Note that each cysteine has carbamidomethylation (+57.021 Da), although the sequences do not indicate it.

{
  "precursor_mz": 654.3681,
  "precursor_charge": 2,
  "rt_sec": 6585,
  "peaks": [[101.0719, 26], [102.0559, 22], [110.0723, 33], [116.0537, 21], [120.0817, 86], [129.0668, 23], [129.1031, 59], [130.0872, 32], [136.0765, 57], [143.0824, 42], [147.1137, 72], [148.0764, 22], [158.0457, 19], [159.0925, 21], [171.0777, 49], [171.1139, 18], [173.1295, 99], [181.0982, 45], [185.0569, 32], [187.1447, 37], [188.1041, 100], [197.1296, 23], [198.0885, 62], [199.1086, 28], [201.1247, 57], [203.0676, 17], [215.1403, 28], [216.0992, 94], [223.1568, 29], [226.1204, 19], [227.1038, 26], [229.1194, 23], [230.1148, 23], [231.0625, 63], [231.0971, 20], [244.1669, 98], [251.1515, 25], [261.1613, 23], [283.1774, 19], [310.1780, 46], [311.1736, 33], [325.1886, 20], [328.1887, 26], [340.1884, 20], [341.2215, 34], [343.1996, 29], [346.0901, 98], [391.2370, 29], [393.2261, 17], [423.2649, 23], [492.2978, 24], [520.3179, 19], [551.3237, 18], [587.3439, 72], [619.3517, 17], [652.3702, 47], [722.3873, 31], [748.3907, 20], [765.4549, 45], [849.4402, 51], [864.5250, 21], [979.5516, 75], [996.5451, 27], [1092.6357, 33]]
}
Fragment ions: 147.1137 (y(1)), 310.1780 (y(2)), 423.2649 (y(3)), 551.3237 (y(4)), 652.3702 (y(5)), 765.4549 (y(6)), 864.5250 (y(7)), 979.5516 (y(8)), 1092.6357 (y(9)), 216.0992 (b(2)), 129.1031 (y(1)-H2O), 130.0872 (y(1)-NH3), 198.0885 (b(2)-H2O), 311.1736 (b(3)-H2O), 188.1041 (a(2)), 325.1886 (int(LTQ-H2O)), 328.1887 (int(IDV)), 343.1996 (int(LTQ)), 101.0719 (imm(Q)), 136.0765 (imm(Y))
Best hit: NTIDVLTQIYK - 99%
Modified residues: none | Monoisotopic mass: 1306.7133 Da | Precursor error: +6.4 ppm | Backbone bonds with an ion: 9 of 10 | Protein match: Mitochondrial thiamine pyrophosphate carrier 1 (ANT1, Q5AAQ7) | Taxon: Candida albicans | Measured neutral mass: 1306.722 Da | Residues whose order the peaks leave open: N1-T2

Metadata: The biological source of the sample is Candida albicans. Recorded for this sample: material: isolated mitochondria; extract: FASP trypsin digest. Digestion: trypsin. Mass spectrometer LTQ Orbitrap Elite, fragmentation HCD.